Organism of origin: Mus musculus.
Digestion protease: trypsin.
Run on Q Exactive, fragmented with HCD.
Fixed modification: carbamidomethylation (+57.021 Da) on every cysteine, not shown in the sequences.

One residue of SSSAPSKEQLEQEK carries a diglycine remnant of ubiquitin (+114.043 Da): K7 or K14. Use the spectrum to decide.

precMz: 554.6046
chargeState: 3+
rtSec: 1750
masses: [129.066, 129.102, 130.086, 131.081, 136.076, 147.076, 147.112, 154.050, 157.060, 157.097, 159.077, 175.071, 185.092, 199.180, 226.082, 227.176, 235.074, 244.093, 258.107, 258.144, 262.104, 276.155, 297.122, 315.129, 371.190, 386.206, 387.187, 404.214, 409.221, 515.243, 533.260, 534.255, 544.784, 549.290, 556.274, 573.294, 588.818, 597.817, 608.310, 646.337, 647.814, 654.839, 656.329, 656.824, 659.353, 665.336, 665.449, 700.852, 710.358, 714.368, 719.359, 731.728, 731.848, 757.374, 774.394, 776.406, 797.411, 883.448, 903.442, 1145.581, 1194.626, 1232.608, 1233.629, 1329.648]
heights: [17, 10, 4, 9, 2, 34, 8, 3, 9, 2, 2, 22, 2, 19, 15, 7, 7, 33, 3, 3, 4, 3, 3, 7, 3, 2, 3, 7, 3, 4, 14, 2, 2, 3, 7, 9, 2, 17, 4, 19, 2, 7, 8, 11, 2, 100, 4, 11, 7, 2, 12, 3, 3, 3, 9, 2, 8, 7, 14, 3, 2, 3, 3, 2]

The site turns out to be K7: SSSAPSK(gg)EQLEQEK. With the modification on K7 there is a fit to y4 at 533.260, y5 at 646.337 and y7 at 903.442; with it on K14 there is not.

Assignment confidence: 99%
Peaks accounted for: 129.102 [y1-H2O], 130.086 [y1-NH3], 131.081 [int. SA-CO], 147.076 [a2], 147.112 [y1], 157.060 [b2-H2O], 157.097 [int. PS-CO], 159.077 [int. SA], 175.071 [b2], 185.092 [int. PS], 244.093 [b3-H2O], 258.107 [int. EQ], 258.144 [y2-H2O], 262.104 [b3], 276.155 [y2], 315.129 [b4-H2O], 371.190 [int. EQL], 386.206 [y3-H2O], 387.187 [y3-NH3], 404.214 [y3], 515.243 [y4-H2O], 533.260 [y4], 556.274 [b10-H2O²⁺], 573.294 [y8²⁺], 646.337 [y5], 656.329 [y10-H2O²⁺], 656.824 [y10-NH3²⁺], 665.336 [y10²⁺], 700.852 [y11²⁺], 757.374 [y6-NH3], 774.394 [y6], 797.411 [int. PSK(gg)EQL], 903.442 [y7], 1145.581 [y8], 1232.608 [y9]